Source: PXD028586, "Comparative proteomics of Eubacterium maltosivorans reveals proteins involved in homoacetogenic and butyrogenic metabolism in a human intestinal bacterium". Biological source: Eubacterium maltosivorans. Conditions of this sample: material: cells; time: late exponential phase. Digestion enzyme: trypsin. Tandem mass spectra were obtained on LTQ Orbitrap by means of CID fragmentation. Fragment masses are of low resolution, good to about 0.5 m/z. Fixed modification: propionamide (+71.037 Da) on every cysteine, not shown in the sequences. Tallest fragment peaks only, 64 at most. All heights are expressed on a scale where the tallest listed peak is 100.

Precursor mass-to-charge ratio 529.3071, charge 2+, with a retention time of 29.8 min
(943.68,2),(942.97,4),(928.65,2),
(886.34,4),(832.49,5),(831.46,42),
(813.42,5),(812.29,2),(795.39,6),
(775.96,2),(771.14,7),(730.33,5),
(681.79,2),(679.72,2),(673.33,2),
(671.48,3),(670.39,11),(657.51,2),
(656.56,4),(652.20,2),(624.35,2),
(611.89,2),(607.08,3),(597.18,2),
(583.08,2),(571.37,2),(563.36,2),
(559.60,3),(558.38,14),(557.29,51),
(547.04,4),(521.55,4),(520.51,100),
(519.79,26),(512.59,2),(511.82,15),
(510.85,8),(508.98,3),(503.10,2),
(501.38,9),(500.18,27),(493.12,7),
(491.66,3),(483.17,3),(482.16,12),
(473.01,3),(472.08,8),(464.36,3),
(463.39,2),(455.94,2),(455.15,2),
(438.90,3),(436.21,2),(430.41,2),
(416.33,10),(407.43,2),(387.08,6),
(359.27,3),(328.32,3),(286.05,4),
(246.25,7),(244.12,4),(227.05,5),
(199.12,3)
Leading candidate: LLTGNEAIAR (confidence 0.99)
Monoisotopic mass: 1056.5928 Da | Error: +6.5 ppm | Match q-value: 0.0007 | Taxon: Eubacterium maltosivorans | Observed mass: 1056.600 Da
Annotated peaks: 520.51 precursor-H2O 2+ | 831.46 y8 | 482.16 b5-NH3 | 416.33 y8 2+ | 246.25 y2 | 795.39 b8-NH3 | 227.05 b2 | 730.33 y7 | 813.42 y8-H2O | 832.49 y8 M+1 | 483.17 b5-NH3 M+1 | 199.12 a2 | 359.27 y3 | 430.41 y4